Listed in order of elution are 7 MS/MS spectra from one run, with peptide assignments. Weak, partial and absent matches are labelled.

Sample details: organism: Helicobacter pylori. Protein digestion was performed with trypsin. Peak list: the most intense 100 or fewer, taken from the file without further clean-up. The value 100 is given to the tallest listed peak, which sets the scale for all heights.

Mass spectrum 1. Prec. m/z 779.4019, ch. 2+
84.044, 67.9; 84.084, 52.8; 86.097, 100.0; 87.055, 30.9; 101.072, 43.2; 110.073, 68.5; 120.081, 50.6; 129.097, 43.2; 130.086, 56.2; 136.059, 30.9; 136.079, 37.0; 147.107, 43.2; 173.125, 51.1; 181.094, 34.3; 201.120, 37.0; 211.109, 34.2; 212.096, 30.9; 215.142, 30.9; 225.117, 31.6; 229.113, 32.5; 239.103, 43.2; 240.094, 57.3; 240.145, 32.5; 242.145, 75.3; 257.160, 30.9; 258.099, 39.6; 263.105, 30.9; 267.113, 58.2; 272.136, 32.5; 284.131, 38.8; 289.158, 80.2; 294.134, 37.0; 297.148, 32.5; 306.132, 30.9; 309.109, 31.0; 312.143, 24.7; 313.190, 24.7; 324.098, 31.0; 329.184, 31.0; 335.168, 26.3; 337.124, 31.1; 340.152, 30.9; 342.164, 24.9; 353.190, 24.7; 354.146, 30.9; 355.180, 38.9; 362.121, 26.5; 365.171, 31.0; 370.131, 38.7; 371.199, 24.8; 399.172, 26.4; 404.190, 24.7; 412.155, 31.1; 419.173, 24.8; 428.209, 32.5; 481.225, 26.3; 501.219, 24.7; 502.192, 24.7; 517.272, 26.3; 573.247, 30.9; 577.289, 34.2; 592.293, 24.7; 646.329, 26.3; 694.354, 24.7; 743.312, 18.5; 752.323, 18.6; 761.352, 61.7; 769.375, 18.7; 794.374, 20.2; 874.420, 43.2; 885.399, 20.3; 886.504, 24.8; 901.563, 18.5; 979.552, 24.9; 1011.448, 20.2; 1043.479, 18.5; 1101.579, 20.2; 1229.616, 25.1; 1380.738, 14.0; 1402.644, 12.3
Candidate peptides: {"SLQQNLLDELDNR": "secure"}
Chemical formula: C64H108N20O25; Theoretical neutral mass: 1556.7794 Da; Species: Helicobacter pylori; Specificity: one end was not made by the enzyme
Annotation: 84.044 immonium E-H2O | 86.097 immonium L/I | 87.055 immonium N | 101.072 immonium Q | 201.120 b(2) | 272.136 y(2)-NH3 | 289.158 y(2) | 329.184 b(3) | 404.190 y(3) | 517.272 y(4) | 761.352 y(6) | 874.420 y(7) | 1229.616 y(10)

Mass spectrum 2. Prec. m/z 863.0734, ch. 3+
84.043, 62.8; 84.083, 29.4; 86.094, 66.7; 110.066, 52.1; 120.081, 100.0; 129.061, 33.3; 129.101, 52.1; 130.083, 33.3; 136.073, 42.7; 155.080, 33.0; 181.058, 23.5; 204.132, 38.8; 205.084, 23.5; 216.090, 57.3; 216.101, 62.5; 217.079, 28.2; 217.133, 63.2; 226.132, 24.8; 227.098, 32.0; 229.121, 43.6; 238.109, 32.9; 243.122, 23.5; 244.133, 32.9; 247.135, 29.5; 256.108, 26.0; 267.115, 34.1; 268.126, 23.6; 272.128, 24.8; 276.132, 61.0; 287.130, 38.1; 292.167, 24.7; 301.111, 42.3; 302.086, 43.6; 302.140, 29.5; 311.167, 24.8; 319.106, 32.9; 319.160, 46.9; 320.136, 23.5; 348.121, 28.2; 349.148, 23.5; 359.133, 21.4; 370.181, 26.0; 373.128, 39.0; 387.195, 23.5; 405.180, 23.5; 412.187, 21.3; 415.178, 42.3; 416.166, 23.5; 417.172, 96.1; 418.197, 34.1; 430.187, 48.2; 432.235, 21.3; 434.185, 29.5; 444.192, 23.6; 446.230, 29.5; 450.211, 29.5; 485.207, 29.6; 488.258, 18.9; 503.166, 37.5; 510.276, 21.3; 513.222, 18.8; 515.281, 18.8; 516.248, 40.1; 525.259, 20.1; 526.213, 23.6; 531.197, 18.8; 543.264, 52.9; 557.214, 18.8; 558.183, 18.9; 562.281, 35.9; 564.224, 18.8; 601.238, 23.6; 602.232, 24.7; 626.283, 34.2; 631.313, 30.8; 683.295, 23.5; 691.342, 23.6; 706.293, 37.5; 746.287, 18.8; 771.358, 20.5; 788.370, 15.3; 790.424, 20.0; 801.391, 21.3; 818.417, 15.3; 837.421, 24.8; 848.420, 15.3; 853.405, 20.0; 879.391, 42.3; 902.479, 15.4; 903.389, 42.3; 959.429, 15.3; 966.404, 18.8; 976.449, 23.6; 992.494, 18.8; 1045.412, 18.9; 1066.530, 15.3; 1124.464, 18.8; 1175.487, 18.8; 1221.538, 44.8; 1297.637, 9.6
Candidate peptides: {"TNAYKN(deam)GELFQVPFGDVSANDDGK": "probable"}
Chemical formula: C113H167N29O41; Theoretical neutral mass: 2586.1874 Da
Annotation: 84.043 immonium E-H2O | 86.094 immonium L/I | 120.081 immonium F | 129.101 y(1)-H2O | 130.083 y(1)-NH3 | 136.073 immonium Y | 204.132 y(2) | 216.101 b(2) | 287.130 b(3) | 301.111 internal AND | 302.140 y(3)-NH3 | 319.160 y(3) | 349.148 internal NAY | 415.178 internal N(deam)GEL | 416.166 y(4)-H2O | 417.172 internal PFGD | 430.187 internal KN(deam)GE | 434.185 y(4) | 531.197 y(5)-NH3 | 602.232 y(6)-NH3 | 706.293 y(7) | 879.391 b(8) | 976.449 b(18)-NH3++ | 1124.464 y(11) | 1221.538 y(12)

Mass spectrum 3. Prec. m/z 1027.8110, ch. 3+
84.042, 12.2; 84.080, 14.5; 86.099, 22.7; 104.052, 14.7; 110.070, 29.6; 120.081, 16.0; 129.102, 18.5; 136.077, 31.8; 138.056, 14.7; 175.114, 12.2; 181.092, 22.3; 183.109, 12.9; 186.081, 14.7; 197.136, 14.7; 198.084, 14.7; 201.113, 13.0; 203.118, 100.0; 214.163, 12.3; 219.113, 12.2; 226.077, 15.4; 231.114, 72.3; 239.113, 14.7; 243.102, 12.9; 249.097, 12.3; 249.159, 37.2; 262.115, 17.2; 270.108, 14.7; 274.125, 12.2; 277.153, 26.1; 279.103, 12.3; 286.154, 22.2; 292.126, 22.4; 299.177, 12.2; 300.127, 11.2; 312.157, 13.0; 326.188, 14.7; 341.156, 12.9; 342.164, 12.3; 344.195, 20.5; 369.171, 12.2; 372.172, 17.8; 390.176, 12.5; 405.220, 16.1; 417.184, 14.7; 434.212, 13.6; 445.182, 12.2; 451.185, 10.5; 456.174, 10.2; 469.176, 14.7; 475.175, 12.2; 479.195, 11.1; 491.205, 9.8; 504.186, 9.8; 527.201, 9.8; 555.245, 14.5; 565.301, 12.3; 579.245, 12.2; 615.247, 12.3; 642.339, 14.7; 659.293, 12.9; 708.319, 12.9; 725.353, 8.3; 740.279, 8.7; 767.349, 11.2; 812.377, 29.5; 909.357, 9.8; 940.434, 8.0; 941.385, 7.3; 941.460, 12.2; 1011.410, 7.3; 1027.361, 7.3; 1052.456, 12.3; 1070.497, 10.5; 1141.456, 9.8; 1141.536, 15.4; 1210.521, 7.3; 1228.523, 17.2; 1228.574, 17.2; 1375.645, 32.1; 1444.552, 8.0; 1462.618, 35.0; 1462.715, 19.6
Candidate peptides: {"MVLYQITEQNFNHSFSAEESQYMQR as its M+1 isotope": "favoured"}
Annotation: 86.099 immonium L/I | 104.052 immonium M | 110.070 immonium H | 120.081 immonium F | 136.077 immonium Y | 203.118 a(2) | 231.114 b(2) | 286.154 y(2)-NH3 | 326.188 b(3)-H2O | 344.195 b(3) | 390.176 internal QNF | 417.184 y(3)-NH3 | 434.212 y(3) | 708.319 y(5)-NH3 | 725.353 y(5) | 812.377 y(6) | 1052.456 y(8)-H2O | 1070.497 b(18)++ | 1210.521 y(10)-H2O | 1228.523 y(10) | 1462.618 y(12)

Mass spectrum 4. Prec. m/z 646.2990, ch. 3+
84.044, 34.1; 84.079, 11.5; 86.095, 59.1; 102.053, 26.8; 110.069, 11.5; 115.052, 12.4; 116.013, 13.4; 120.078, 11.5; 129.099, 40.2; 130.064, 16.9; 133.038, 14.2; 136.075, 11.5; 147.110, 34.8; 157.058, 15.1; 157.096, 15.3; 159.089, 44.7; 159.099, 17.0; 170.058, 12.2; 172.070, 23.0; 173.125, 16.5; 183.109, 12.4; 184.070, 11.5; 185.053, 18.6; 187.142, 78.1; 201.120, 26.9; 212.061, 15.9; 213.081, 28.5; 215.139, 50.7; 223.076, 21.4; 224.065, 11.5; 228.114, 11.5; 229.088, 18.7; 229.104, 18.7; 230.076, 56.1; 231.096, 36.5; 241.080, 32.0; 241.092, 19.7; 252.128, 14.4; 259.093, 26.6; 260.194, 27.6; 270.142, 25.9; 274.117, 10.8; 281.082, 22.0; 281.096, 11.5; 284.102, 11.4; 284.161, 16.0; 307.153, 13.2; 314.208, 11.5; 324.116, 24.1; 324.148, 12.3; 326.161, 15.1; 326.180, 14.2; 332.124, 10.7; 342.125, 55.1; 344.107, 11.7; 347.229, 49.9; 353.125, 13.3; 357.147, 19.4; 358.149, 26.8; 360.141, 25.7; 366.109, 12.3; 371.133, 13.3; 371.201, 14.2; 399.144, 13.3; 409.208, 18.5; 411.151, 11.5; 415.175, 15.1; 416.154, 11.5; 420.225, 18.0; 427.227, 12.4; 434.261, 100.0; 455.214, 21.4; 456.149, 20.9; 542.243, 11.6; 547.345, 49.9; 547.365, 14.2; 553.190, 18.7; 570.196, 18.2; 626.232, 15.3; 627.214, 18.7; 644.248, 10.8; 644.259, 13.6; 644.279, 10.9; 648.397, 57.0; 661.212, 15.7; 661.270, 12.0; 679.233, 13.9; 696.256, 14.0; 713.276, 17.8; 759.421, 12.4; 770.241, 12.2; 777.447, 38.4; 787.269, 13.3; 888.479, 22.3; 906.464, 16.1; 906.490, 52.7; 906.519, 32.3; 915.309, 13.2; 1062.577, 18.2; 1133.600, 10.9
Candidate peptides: {"NN(deam)WGNGC(cam)AGVEETLSSLK": "favoured", "N(deam)NWGNGC(cam)AGVEETLSSLK": "outside chance", "NNWGN(deam)GC(cam)AGVEETLSSLK": "outside chance"}
Annotation, assuming the first: 84.044 immonium E-H2O | 84.079 immonium K-NH3 | 86.095 immonium L/I | 147.110 y(1) | 230.076 b(2) | 260.194 y(2) | 347.229 y(3) | 358.149 internal WGN | 360.141 internal EET | 415.175 internal WGNG | 416.154 b(3) | 434.261 y(4) | 456.149 b(4)-NH3 | 547.345 y(5) | 570.196 b(5)-NH3 | 626.232 b(6)-H2O | 627.214 b(6)-NH3 | 644.248 b(6) | 648.397 y(6) | 759.421 y(7)-H2O | 777.447 y(7) | 888.479 y(8)-H2O | 906.490 y(8) | 915.309 b(9)-NH3 | 1062.577 y(10) | 1133.600 y(11)

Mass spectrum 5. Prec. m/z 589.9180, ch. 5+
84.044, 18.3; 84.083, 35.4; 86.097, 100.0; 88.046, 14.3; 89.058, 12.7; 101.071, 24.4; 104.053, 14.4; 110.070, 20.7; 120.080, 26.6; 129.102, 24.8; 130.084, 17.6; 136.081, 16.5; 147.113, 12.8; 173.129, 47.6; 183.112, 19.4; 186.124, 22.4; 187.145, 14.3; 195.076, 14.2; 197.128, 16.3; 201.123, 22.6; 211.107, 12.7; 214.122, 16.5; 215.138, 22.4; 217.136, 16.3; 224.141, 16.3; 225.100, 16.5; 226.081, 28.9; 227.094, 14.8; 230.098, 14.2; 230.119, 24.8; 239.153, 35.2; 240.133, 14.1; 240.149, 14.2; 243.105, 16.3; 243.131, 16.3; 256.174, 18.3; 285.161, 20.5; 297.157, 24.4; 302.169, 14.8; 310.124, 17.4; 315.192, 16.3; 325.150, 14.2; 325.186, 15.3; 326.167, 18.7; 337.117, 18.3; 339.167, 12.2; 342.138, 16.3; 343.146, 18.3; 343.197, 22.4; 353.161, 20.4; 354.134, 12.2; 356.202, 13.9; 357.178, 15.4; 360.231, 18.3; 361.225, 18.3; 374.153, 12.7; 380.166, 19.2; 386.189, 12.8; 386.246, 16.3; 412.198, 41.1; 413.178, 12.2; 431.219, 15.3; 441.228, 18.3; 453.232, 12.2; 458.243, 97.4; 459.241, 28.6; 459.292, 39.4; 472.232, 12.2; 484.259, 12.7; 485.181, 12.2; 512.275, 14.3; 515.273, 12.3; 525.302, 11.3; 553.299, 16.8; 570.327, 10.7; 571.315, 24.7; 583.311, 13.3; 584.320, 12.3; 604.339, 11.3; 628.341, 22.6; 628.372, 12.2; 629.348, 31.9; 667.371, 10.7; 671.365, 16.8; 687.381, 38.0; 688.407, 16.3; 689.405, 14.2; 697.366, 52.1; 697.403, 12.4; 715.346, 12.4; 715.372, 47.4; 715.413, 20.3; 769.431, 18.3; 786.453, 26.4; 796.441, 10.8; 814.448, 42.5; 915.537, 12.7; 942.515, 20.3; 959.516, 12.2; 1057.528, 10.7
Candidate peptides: {"VRSDLGSVQN(deam)QMISTVNNISITQVNVK": "favoured", "VRSDLGSVQNQMISTVNNISITQVNVK as its M+1 isotope": "outside chance"}
Annotation, assuming the first: 84.044 immonium Q-NH3 | 86.097 immonium L/I | 101.071 immonium Q | 104.053 immonium M | 120.080 b(2)-NH3++ | 129.102 y(1)-H2O | 130.084 y(1)-NH3 | 147.113 y(1) | 239.153 b(2)-NH3 | 256.174 b(2) | 302.169 internal IST | 343.197 y(3)-NH3 | 360.231 y(3) | 458.243 b(4) | 459.292 y(4) | 553.299 b(5)-H2O | 570.327 y(5)-NH3 | 571.315 b(5) | 628.341 b(6) | 671.365 y(6)-NH3 | 687.381 a(7) | 688.407 y(6) | 689.405 y(6) isotope | 697.366 b(7)-H2O | 715.346 b(13)++ | 715.372 b(7) | 715.413 y(13)++ | 786.453 a(8) | 796.441 b(8)-H2O | 814.448 b(8) | 942.515 b(9) | 1057.528 b(10)

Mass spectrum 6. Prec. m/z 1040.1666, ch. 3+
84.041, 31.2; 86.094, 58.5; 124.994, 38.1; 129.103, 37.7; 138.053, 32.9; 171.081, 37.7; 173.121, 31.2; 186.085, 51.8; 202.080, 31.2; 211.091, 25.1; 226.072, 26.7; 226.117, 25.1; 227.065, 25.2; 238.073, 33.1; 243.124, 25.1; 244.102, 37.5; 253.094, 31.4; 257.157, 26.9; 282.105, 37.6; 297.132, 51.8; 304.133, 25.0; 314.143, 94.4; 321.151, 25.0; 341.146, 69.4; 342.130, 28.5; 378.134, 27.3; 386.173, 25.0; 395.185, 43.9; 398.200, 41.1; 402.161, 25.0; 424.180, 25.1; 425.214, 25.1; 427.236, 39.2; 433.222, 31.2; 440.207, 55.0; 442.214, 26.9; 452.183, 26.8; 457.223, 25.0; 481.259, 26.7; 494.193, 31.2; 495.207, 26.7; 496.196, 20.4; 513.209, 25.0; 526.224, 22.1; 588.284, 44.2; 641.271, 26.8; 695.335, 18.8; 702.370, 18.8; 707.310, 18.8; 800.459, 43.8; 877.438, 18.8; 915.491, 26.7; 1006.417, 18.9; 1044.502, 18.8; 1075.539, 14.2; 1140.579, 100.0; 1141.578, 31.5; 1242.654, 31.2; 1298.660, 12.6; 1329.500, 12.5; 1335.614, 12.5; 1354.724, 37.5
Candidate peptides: {"NAGDEYNIEN(deam)GQTGSVILTPQDVIYSYR as its M+1 isotope": "uncertain", "NAGDEYNIENGQTGSVILTPQDVIYSYR as its M+2 isotope": "outside chance"}
Annotation, assuming the first: 86.094 immonium L/I | 186.085 b(2) | 321.151 y(2)-NH3 | 425.214 y(3) | 588.284 y(4) | 1006.417 b(9) | 1140.579 y(9) | 1141.578 y(9) isotope | 1354.724 y(11)

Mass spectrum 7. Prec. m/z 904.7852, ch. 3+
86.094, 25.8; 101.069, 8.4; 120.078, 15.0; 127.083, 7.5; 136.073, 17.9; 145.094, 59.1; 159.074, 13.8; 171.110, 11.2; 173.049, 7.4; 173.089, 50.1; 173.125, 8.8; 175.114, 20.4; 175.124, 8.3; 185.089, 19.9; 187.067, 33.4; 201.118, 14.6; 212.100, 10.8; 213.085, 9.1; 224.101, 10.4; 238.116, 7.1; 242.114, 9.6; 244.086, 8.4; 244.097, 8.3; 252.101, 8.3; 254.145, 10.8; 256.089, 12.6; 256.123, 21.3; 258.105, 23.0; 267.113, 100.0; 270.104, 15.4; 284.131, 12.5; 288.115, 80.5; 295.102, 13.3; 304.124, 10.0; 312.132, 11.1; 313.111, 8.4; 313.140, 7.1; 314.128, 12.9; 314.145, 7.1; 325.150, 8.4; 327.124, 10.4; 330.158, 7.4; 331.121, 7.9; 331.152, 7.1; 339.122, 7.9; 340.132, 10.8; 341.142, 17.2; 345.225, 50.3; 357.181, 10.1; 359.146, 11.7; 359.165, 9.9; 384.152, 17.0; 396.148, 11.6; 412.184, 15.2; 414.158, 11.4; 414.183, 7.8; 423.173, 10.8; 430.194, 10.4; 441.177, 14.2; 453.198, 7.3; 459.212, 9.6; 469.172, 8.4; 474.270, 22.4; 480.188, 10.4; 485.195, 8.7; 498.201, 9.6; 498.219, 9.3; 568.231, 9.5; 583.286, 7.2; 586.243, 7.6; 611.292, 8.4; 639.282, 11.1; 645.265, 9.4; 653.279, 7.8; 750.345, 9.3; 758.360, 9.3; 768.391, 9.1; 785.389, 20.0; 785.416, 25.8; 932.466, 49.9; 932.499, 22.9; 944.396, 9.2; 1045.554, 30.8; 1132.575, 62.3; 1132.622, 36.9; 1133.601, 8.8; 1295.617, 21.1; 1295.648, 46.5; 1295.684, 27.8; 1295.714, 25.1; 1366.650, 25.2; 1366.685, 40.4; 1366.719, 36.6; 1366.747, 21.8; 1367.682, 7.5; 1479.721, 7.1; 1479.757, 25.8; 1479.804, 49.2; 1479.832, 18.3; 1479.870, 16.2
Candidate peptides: {"EVNSGSATLKDAVNEALRDWASSYK as its M+1 isotope": "outside chance"}
Annotation: 86.094 immonium L/I | 325.150 b(3)-H2O | 412.184 b(4)-H2O | 430.194 b(4) | 758.360 b(15)++ | 1132.575 y(21)-H2O++